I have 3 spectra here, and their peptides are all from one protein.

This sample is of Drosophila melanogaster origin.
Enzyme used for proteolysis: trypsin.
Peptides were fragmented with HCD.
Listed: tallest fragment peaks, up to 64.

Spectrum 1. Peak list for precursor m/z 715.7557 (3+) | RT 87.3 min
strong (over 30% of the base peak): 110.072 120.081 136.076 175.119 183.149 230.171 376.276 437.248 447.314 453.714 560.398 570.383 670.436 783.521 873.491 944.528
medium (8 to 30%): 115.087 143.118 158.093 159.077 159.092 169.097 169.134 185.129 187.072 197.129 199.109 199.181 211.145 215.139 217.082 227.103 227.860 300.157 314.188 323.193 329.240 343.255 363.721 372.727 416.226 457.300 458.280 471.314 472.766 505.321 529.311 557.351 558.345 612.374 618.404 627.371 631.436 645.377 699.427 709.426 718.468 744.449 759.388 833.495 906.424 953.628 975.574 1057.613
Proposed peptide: (tmt)-VTQSVEAILAADSAIAK(tmt) (prob. 99%)
Labelled peaks:
230.17 cleaved tag
300.16 VEA internal
329.24 b1
376.28 y1
447.31 y2
558.35 b3
560.40 y3
627.37 b4-H2O
631.44 y4
645.38 b4
718.47 y5
744.45 b5
833.50 y6
873.49 b6
944.53 b7
975.57 y8
1057.61 b8

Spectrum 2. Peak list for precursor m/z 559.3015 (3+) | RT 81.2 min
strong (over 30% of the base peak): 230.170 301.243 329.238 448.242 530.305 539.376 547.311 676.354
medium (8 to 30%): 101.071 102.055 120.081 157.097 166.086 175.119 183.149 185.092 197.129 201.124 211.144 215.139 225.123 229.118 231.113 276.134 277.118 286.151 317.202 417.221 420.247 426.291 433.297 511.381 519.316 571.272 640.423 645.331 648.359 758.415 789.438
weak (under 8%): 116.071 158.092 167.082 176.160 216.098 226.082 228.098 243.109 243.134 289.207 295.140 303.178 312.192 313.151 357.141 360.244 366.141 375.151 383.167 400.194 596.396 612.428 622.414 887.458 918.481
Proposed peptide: (tmt)-SMVELELDINQR (prob. 99%)
Labelled peaks:
101.07 imm Q
102.06 imm E
158.09 y1-NH3
175.12 y1
230.17 cleaved tag
286.15 y2-NH3
289.21 a1
303.18 y2
317.20 b1
400.19 y3-NH3
417.22 y3
420.25 a2
448.24 b2
519.32 a3
530.31 y4
547.31 b3
645.33 y5
648.36 a4
676.35 b4
758.42 y6
789.44 b5
887.46 y7
918.48 b6

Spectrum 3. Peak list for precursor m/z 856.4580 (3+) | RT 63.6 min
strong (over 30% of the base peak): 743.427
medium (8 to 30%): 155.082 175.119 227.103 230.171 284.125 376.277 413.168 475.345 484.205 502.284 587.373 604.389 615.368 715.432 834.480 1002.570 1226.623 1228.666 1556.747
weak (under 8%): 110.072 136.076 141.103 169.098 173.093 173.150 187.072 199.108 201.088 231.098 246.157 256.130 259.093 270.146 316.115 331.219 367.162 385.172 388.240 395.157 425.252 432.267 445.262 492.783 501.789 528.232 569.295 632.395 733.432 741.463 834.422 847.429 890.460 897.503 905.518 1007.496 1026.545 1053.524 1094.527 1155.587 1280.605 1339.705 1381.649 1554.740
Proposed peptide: (tmt)-SAGGLQPGEEALPEPATEEVK(tmt) (prob. 99%)
Labelled peaks:
141.10 PA-CO internal
155.08 PG internal
169.10 PA internal
173.09 AT internal
187.07 GE internal
199.11 PE-CO internal
201.09 EA internal
227.10 PE internal
230.17 cleaved tag
231.10 TE internal
259.09 EE internal
270.15 PAT internal
284.13 PGE internal
316.12 GEE internal
376.28 y1
388.24 b2
413.17 PGEE internal
445.26 b3
475.35 y2
484.21 PGEEA internal
492.78 y7-H2O++
501.79 y7++
502.28 b4
528.23 PATEE internal
587.37 a5
604.39 y3
615.37 b5
715.43 a6
733.43 y4
743.43 b6
834.48 y5
897.50 b8
905.52 y6
1002.57 y7
1026.55 b9
1155.59 b10
1226.62 b11
1228.67 y9
1339.71 b12

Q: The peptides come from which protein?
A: Ubiquitin carboxyl-terminal hydrolase (Usp5, Q9VZU7).

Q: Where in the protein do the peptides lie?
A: VTQSVEAILAADSAIAK (148-164), SMVELELDINQR (298-309), SAGGLQPGEEALPEPATEEVK (606-626).

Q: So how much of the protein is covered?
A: Coverage by residue: 50 of 827 (6%).